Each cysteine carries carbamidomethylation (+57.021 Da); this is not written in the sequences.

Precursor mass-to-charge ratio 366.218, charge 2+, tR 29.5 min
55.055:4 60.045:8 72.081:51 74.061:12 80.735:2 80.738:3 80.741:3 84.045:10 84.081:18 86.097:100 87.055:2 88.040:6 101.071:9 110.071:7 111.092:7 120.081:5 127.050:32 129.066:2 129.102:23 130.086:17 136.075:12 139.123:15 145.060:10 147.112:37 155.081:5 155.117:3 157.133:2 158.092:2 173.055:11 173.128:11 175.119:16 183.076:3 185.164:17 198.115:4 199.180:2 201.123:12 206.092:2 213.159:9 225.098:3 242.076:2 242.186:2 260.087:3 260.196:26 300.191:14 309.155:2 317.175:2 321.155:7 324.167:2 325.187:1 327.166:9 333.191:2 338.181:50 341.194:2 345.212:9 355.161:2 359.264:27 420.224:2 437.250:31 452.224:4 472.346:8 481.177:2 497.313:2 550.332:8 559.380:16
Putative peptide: GDSIVIK, very strong
Modified residues: none | Formula: C32H58N8O11 | Matched intensity: 59% | Cleavages seen: 5 of 6 | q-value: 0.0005 | Measured neutral mass: 730.421 Da
Explained peaks:
55.055 4 unassigned
60.045 8 immonium S
72.081 51 immonium V
74.061 12 unassigned
80.735 2 unassigned
80.738 3 unassigned
80.741 3 unassigned
84.045 10 unassigned
84.081 18 immonium K-NH3
86.097 100 immonium L/I
87.055 2 unassigned
88.040 6 immonium D
101.071 9 unassigned
110.071 7 unassigned
111.092 7 unassigned
120.081 5 unassigned
127.050 32 unassigned
129.066 2 unassigned
129.102 23 y1-H2O
130.086 17 y1-NH3
136.075 12 unassigned
139.123 15 unassigned
145.060 10 a2
147.112 37 y1
155.081 5 unassigned
155.117 3 unassigned
157.133 2 unassigned
158.092 2 unassigned
173.055 11 b2
173.128 11 int. SI-CO
175.119 16 unassigned
183.076 3 unassigned
185.164 17 int. IV-CO
198.115 4 unassigned
199.180 2 unassigned
201.123 12 int. SI
206.092 2 unassigned
213.159 9 int. IV
225.098 3 unassigned
242.076 2 b3-H2O
242.186 2 y2-H2O
260.087 3 b3
260.196 26 y2
300.191 14 int. SIV
309.155 2 unassigned
317.175 2 unassigned
321.155 7 unassigned
324.167 2 unassigned
325.187 1 unassigned
327.166 9 unassigned
333.191 2 unassigned
338.181 50 unassigned
341.194 2 unassigned
345.212 9 unassigned
355.161 2 b4-H2O
359.264 27 y3
420.224 2 unassigned
437.250 31 unassigned
452.224 4 unassigned
472.346 8 y4
481.177 2 unassigned
497.313 2 unassigned
550.332 8 unassigned
559.380 16 y5

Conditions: The sample originates from Schistosoma mansoni. Recorded for this sample: material: esophageal fragment of adult worm; time: adult, 45 days after mouse infection. Peptides were generated by digestion with trypsin. Which instrument? Q Exactive HF.